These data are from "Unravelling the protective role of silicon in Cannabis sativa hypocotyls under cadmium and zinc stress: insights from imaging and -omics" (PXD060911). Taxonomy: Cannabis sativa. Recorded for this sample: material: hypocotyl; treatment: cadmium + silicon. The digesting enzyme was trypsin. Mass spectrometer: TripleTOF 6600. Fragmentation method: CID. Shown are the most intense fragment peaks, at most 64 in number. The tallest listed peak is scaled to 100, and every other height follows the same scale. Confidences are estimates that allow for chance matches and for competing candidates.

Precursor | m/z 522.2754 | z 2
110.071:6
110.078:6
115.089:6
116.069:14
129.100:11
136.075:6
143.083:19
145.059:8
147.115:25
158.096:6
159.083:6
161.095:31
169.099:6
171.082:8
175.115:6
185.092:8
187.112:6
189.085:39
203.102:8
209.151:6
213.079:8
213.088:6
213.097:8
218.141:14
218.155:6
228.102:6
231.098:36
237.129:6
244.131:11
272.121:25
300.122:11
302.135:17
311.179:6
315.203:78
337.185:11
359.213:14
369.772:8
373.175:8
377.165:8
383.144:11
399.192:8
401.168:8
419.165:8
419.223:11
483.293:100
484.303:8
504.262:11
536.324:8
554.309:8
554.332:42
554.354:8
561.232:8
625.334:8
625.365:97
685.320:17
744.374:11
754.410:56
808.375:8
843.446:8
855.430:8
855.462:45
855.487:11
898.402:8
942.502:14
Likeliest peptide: TSTEAAPAPAK
Assignment confidence: 0.99
PTMs: none
Theoretical neutral mass: 1042.5295 Da
Precursor error: +6.5 ppm
Share of listed intensity explained: 66%
Bond coverage: 8 of 10
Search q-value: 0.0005
Measured neutral mass: 1042.536 Da
Stretches of unproven order: P7-A8, P9-A10
Matched peaks: AA internal (143.083), y1 (147.115), a2 (161.095), AP internal (169.099), b2 (189.085), TE-CO internal (203.102), TE-H2O internal (213.088), TE internal (231.098), b3-H2O (272.121), TEA internal (302.135), y3 (315.203), APAP internal (337.185), TEAA internal (373.175), b4-H2O (401.168), y9-H2O++ (419.223), y5 (483.293), y6 (554.332), y7 (625.365), y8 (754.410), b9-H2O (808.375), y9 (855.462), y10 (942.502)